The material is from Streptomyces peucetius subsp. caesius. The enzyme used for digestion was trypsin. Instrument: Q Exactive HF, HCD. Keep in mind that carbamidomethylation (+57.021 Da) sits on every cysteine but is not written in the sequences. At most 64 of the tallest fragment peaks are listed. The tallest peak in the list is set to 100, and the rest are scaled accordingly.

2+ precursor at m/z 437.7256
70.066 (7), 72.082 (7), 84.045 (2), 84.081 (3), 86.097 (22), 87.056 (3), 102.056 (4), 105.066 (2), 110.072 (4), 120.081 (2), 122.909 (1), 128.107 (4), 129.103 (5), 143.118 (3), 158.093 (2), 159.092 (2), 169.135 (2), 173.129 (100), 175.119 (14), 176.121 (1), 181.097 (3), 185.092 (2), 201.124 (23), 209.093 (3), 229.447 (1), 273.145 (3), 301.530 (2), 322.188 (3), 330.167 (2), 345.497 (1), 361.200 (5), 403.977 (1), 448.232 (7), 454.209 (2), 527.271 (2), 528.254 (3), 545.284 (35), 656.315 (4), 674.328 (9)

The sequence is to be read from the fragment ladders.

The precursor appears at m/z 437.7256 with charge 2+; its neutral mass is 873.437 Da.

Take water plus a proton (19.018) as the start and read the y series from the C-terminus:
y1 175.119: +156.101 = R
y2 361.200: +186.081 = W
y3 448.232: +87.032 = S
y4 545.284: +97.052 = P
y5 674.328: +129.044 = E
Spacing between the final y ion and MH+: 200.12 = maybe L/I + S, or T + V; order not shown

The b-ion series, read from the N-terminus, with a start of 1.007 (one proton):
b2 201.124: +200.117 = maybe L/I + S, or T + V; order not shown
b3 330.167: +129.043 = E

What the steps support is (200.117 Da)EPSWR; they leave the rest open.

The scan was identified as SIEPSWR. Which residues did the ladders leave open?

200.117 = SI (calculated 200.116)
The peptide's calculated mass is 873.434 Da.

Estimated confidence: very high
What each peak is: 70.066 -> imm P, 84.045 -> imm E-H2O, 86.097 -> imm L/I, 102.056 -> imm E, 158.093 -> y1-NH3, 159.092 -> imm W, 173.129 -> a2, 175.119 -> y1, 176.121 -> y1 iso1, 185.092 -> internal-PS, 201.124 -> b2, 273.145 -> y4 2+, 330.167 -> b3, 361.200 -> y2, 448.232 -> y3, 527.271 -> y4-H2O, 528.254 -> y4-NH3, 545.284 -> y4, 656.315 -> y5-H2O, 674.328 -> y5